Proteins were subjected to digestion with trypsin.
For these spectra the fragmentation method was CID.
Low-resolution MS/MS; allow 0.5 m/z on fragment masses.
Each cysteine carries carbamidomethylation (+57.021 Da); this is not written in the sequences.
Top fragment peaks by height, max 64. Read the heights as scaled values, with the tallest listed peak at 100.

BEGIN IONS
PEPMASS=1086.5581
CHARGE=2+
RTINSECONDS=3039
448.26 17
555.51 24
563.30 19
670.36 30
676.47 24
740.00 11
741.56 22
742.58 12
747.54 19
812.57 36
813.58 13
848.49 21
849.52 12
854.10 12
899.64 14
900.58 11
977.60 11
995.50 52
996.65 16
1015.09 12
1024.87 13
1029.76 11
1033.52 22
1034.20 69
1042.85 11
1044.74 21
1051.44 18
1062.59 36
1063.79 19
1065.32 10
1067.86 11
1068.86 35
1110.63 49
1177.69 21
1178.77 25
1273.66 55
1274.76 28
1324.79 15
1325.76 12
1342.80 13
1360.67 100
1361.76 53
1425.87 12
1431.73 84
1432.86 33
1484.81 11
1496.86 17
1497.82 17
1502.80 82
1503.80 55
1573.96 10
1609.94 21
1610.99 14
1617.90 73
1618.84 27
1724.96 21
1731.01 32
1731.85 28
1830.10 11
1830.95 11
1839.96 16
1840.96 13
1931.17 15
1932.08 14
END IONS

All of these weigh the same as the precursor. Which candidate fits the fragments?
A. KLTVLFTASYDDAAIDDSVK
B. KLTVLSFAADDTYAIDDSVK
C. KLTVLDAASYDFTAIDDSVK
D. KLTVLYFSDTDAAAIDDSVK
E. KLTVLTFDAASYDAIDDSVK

Answer C: KLTVLDAASYDFTAIDDSVK. How many b and y ions does each candidate match? 14 for A, 14 for B, 28 for C, 15 for D and 14 for E.

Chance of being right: 0.99
Fragment annotation: 1360.67 -> y12+, 1431.73 -> y13+, 1502.80 -> y14+, 1617.90 -> y15+, 1503.80 -> y14+ isotope, 1273.66 -> y11+, 1361.76 -> y12+ isotope, 995.50 -> y9+, 1110.63 -> y10+, 1062.59 -> b10+, 812.57 -> b8+, 1432.86 -> y13+ isotope, 1731.01 -> y16+, 670.36 -> b6+, 1274.76 -> y11+ isotope, 1731.85 -> y16+ isotope, 1618.84 -> y15+ isotope, 676.47 -> y6+, 555.51 -> b5+, 741.56 -> b7+, 1724.96 -> b16+, 1044.74 -> b10-H2O+, 1177.69 -> b11+, 1609.94 -> b15+, 848.49 -> y8+, 563.30 -> y5+, 747.54 -> y7+, 1063.79 -> b10+ isotope, 1497.82 -> b14+ isotope, 448.26 -> y4+, 1496.86 -> b14+, 996.65 -> y9+ isotope, 1839.96 -> b17+, 1324.79 -> b12+, 899.64 -> b9+, 1610.99 -> b15+ isotope, 813.58 -> b8+ isotope, 1840.96 -> b17+ isotope, 849.52 -> y8+ isotope, 1425.87 -> b13+, 742.58 -> b7+ isotope, 1325.76 -> b12+ isotope, 977.60 -> y9-H2O+, 1830.95 -> y17+ isotope, 1484.81 -> y14-H2O+, 1830.10 -> y17+